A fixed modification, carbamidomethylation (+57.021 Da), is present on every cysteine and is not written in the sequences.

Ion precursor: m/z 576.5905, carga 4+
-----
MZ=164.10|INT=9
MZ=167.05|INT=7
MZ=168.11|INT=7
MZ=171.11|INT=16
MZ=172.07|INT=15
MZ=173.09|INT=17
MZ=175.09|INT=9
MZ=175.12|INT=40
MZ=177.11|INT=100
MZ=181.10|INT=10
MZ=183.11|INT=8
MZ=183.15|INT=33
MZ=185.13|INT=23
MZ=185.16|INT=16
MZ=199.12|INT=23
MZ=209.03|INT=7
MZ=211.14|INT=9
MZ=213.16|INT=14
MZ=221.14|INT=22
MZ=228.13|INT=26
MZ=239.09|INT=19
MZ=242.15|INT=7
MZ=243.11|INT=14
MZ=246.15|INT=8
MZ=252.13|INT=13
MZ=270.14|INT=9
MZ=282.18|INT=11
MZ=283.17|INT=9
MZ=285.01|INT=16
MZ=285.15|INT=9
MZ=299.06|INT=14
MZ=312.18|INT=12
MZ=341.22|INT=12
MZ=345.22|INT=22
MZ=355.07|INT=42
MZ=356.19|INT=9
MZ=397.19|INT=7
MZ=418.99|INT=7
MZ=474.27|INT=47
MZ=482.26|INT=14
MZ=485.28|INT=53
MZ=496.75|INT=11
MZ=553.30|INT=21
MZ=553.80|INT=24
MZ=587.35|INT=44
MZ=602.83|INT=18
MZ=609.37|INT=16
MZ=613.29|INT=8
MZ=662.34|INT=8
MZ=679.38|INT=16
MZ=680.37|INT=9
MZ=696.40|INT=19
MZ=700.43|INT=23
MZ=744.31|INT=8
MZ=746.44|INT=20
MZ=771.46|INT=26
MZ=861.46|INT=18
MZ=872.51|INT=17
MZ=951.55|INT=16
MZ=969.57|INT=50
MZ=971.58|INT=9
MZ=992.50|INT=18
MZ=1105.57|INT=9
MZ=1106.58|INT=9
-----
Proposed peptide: LNLLNGAIVAIGNAPTALLEVAR
ID confidence: 0.99
Formula: C103H179N29O30 | Calculated mass: 2302.3373 Da | Mass error: -1.9 ppm
Ions assigned: y1 = 175.12 | y2 = 246.15 | y3 = 345.22 | y4 = 474.27 | y5 = 587.35 | y6 = 700.43 | y7 = 771.46 | y8 = 872.51 | y9 = 969.57 | b2 = 228.13 | b3 = 341.22 | b7 = 696.40 | y9-H2O = 951.55 | b7-NH3 = 679.38 | internal GAI = 242.15 | internal NGA = 243.11 | internal LNG = 285.15 | internal LNGA = 356.19
Likely also present: ATPIAEAMMALVLMDHALLHR [z=4] - b2 = 173.09 | b3 = 270.14 | y2 = 312.18 | y6 = 746.44 | y7 = 861.46 | y8 = 992.50

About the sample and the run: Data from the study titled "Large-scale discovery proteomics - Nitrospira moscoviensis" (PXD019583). This sample is of Nitrospira moscoviensis origin. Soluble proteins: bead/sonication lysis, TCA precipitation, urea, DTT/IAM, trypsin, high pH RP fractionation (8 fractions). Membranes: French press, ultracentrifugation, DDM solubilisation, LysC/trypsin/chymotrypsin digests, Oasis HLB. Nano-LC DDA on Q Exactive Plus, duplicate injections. Experimental condition: run type: fraction series; strain: M-1; genome: NZ_CP011801.1; material: cells; medium: NOB mineral salts medium with nitrite; setting: membrane bioreactor, steady state; extract: soluble protein fraction, high pH reversed-phase fractionated; fraction: high pH fraction 8. The proteins underwent trypsin digestion.